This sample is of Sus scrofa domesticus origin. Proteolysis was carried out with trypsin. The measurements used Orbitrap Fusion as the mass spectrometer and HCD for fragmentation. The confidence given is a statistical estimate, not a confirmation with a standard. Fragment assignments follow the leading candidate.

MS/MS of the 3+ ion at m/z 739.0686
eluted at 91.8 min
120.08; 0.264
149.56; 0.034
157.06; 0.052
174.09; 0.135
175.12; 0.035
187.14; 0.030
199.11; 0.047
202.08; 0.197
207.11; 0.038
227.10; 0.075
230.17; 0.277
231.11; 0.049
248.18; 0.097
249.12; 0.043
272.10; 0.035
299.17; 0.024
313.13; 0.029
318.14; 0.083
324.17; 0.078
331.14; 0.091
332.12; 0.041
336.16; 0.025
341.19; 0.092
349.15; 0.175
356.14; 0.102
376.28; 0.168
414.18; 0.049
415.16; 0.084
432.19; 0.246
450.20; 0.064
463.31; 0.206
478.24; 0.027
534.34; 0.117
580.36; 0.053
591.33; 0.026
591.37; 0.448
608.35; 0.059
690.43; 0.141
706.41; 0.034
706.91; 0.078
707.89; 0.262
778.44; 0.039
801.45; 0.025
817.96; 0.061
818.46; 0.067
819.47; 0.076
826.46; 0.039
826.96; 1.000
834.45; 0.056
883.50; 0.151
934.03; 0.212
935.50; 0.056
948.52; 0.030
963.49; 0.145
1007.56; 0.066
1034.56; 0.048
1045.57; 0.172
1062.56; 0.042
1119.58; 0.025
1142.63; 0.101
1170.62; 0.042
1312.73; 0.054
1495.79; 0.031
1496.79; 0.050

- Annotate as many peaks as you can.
  376.28 is y1 +K(tmt), 463.31 is y2 +S, 534.34 is y3 +A, 591.37 is y4 +G, 690.43 is y5 +V, 819.47 is y6 +E, 948.52 is y7 +E, 1045.57 is y8 +P, 1312.73 is y11 +PGI, 778.44 is y13^2+ +SR, 826.96 is y14^2+ +P, 883.50 is y15^2+ +I, 934.03 is y16^2+ +T, 1007.56 is y17^2+ +F, 202.08 is b2 +NS, 349.15 is b3 +F, 450.20 is b4 +T, 1170.62 is b11, 817.96 is y14-18^2+, 818.46 is y14-17^2+, 331.14 is b3-18, 332.12 is b3-17, 432.19 is b4-18, 174.09 is a2, 1142.63 is a11, 199.11 is int PE-28, 227.10 is int PE, 231.11 is int FT-18, 249.12 is int FT, 318.14 is int SFT-18, 336.16 is int SFT, 341.19 is int PSR, 356.14 is int PEE, 608.35 is int PSRPGI, 120.08 is immonium F, 230.17 is cleaved tag

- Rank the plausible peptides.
  NSFTIPSRPGIPEEVGASK(tmt)
Estimated probability: 99%

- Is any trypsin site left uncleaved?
  None present.

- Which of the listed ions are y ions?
  y1, y2, y3, y4, y5, y6, y7, y8, y11, y13, y14, y15, y16 and y17.

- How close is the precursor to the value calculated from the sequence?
  Against the calculated m/z of 739.0689, the error is -0.3 ppm.

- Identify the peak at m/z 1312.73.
  m/z 1312.73 corresponds to y11, i.e. the last 11 residues (PGIPEEVGASK), charge 1+.